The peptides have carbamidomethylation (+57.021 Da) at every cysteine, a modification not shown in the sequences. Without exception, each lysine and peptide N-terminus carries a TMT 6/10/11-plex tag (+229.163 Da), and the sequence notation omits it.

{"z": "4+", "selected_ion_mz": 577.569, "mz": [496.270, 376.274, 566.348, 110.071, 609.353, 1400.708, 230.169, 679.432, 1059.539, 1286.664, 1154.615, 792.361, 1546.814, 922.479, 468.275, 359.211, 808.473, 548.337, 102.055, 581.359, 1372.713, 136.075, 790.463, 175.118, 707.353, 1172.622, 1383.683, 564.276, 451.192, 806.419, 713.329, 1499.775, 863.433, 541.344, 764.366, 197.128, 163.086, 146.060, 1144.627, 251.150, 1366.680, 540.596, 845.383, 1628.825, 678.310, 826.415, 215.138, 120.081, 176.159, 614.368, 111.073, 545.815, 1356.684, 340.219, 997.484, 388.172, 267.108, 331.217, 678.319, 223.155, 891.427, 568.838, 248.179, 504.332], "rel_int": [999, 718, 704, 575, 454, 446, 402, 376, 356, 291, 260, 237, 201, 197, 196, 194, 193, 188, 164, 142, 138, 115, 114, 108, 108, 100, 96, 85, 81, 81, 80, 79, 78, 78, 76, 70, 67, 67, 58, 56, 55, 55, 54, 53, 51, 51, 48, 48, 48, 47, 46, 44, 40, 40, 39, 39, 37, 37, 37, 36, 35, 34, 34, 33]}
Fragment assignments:
376.274	y1
566.348	y2
679.432	y3
340.219	y3^2
808.473	y4
359.211	b1
496.270	b2
609.353	b3
922.479	b6
1059.539	b7
1172.622	b8
1286.664	b9
1400.708	b10
1499.775	b11
1628.825	b12
548.337	y2-H2O
790.463	y4-H2O
1154.615	b8-H2O
1383.683	b10-NH3
331.217	a1
468.275	a2
581.359	a3
1144.627	a8
1372.713	a10
223.155	HI-CO internal
251.150	HI internal
267.108	EH internal
451.192	PSEH internal
564.276	PSEHL internal
678.319	PSEHLN internal
102.055	imm. E
110.071	imm. H
230.169	intact tag
111.073	imm. H+i
Sequence: EHIPSEHLNNVEIW(kyn)K
Assignment confidence: 90%
Elemental formula: C98[13C]8H165N25[15N]2O30
Intensity explained: 79%
Backbone bonds with an ion: 12 of 14
Order not fixed by the main ion series: P4-E6

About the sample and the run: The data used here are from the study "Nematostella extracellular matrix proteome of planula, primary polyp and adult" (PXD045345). The sample derives from Nematostella vectensis. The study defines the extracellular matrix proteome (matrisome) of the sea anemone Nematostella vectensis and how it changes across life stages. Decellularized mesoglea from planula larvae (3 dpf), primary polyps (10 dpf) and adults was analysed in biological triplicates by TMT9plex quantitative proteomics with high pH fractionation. Sample details: material: decellularized mesoglea (extracellular matrix). Protease: trypsin. MS used: Q Exactive.